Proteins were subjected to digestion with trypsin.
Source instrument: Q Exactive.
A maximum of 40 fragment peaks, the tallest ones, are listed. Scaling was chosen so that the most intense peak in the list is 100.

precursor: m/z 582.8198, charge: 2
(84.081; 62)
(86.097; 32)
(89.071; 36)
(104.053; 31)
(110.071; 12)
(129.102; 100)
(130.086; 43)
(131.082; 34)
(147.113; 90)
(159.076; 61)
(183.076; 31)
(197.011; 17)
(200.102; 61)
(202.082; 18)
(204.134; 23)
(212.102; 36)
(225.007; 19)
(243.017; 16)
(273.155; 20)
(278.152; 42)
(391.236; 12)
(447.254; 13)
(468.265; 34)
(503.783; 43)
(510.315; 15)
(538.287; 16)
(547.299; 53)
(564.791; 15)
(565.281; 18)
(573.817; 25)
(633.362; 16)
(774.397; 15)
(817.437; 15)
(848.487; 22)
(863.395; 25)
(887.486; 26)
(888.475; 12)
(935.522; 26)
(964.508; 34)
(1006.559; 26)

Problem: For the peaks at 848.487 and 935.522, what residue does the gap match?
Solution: The interval measures 87.035 and matches serine (S), residue mass 87.032.

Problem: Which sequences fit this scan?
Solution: ASASSKELLMK
Chance of being right: 0.99

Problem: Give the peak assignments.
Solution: K-NH3 immonium = 84.081 | L/I immonium = 86.097 | M immonium = 104.053 | y1-H2O+ = 129.102 | y1-NH3+ = 130.086 | a2+ = 131.082 | y1+ = 147.113 | b2+ = 159.076 | b3-H2O+ = 212.102 | y2+ = 278.152 | y3+ = 391.236 | y8++ = 468.265 | y9++ = 503.783 | y10++ = 547.299 | prec-H2O++ = 573.817 | y5+ = 633.362 | b8+ = 774.397 | y7+ = 848.487 | b9+ = 887.486 | y8+ = 935.522 | y9+ = 1006.559

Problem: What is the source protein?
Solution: Elongation factor Ts, mitochondrial (TSFM, P43897, Homo sapiens), residues 42 to 52.

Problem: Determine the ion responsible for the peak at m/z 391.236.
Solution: The peak at m/z 391.236 comes from y3+, that is, the last 3 residues (LMK), charge 1+.

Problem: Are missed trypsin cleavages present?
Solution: 1: after K6.

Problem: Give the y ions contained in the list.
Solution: y1, y2, y3, y5, y7, y8, y9 and y10.